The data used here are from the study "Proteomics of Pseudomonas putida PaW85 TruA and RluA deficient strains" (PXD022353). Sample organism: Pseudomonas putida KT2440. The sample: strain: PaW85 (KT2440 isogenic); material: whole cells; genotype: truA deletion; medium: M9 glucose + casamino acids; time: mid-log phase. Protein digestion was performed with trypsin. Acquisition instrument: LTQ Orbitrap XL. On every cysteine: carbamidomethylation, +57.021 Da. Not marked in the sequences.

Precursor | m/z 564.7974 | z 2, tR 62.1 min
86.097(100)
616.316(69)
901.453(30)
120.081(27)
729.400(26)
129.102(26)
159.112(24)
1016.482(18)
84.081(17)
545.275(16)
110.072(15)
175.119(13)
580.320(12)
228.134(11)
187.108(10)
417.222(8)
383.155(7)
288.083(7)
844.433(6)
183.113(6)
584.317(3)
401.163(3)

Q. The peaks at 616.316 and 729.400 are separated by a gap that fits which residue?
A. The match is leucine or isoleucine (L/I): gap 113.084, residue mass 113.084.

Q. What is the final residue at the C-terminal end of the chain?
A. Arginine [R].

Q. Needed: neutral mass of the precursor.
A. A neutral mass of 1127.580 Da follows from (m/z − 1.00728) × 2.

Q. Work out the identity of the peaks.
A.
175.119 y1
417.222 y3
545.275 y4
616.316 y5
729.400 y6
844.433 y7
901.453 y8
228.134 b2
383.155 b4-NH3
86.097 imm L/I

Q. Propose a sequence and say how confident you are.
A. LNGDIAQNQR, 0.90

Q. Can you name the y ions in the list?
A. y1, y3, y4, y5, y6, y7 and y8.

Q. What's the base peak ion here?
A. m/z 86.097 is imm L/I: the immonium ion of leucine or isoleucine.